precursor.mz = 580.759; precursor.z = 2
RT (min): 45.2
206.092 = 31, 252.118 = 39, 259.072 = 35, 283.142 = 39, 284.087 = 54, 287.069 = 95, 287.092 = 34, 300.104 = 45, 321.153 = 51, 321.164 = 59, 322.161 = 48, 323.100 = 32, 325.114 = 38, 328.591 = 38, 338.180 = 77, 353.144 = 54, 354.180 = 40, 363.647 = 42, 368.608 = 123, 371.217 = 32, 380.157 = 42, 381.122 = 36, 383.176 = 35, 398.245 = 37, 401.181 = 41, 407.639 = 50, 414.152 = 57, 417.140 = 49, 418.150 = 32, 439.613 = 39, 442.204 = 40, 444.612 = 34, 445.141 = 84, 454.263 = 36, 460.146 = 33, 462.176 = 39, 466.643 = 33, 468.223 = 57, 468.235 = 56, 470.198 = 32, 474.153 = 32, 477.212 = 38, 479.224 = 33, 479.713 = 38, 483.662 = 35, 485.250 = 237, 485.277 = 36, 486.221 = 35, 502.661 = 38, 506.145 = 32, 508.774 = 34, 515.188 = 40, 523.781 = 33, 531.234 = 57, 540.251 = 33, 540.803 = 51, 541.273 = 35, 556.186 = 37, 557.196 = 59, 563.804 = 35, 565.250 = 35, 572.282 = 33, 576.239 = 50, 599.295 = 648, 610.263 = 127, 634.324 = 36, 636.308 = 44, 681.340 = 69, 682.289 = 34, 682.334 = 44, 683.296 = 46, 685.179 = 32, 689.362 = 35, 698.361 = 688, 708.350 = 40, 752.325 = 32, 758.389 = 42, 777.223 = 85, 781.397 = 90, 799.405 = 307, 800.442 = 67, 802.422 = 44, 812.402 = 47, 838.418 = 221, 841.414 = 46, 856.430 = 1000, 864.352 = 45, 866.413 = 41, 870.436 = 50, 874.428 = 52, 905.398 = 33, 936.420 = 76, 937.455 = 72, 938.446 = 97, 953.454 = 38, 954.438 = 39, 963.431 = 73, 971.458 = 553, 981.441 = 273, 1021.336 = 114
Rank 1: [+42.0106]-M[+15.9949]DGTVNFYR
Posterior probability: 0.99
PTMs: acetylation on the N-terminus and oxidation on M1 | Chemical formula: C50H73N13O17S | Calculated mass: 1159.4968 Da | Matched intensity: 51% | Backbone bonds with an ion: 7 of 8 | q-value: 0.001 | Observed mass: 1159.503 Da
Annotated peaks: b2-H2O (287.069); y2-NH3 (321.153); y2 (338.180); b4-H2O (445.141); y3-NH3 (468.223); y3 (485.250); y4 (599.295); y5-NH3 (681.340); y5 (698.361); y6-H2O (781.397); y6 (799.405); y7-H2O (838.418); y7 (856.430); y8-H2O (953.454); y8-NH3 (954.438); y8 (971.458)

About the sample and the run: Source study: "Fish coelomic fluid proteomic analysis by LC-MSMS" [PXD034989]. The digest was prepared with trypsin. Which instrument? timsTOF Pro.